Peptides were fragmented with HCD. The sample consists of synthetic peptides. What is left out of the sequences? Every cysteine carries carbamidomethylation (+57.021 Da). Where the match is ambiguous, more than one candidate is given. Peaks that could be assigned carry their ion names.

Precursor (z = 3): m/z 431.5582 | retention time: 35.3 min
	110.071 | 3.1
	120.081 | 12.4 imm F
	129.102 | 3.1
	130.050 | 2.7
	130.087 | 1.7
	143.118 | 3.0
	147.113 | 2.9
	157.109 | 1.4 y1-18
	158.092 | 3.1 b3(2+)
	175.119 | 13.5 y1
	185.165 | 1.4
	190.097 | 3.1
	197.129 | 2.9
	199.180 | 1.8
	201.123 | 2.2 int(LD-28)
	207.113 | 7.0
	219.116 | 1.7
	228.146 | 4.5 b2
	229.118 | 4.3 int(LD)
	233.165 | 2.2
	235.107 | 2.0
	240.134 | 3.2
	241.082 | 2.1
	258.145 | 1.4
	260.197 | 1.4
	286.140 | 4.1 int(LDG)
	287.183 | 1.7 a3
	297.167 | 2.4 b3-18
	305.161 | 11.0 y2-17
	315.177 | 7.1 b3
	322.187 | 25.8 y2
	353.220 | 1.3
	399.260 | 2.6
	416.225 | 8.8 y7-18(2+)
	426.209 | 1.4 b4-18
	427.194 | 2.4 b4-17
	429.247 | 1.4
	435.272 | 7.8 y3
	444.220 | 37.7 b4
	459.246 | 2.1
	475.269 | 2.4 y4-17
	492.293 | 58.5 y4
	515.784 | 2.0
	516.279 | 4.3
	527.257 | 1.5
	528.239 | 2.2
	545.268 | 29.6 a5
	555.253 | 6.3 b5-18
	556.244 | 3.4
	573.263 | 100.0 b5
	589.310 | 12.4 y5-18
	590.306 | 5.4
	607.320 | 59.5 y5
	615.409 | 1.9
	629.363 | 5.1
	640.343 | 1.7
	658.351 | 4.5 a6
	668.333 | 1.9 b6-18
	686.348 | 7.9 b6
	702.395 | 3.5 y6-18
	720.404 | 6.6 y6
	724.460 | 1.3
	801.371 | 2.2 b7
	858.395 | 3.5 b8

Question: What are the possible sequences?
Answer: RASEELDGLFR - very strong, 99%

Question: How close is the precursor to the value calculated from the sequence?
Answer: Compared with the calculated m/z (431.5580), the error amounts to +0.5 ppm.

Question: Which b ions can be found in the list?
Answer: b2, b3, b4, b5, b6, b7 and b8.

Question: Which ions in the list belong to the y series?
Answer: y1, y2, y3, y4, y5 and y6.

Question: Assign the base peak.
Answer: The ion b5 gives the peak at m/z 573.263; it corresponds to the first 5 residues (RASEE), charge 1+.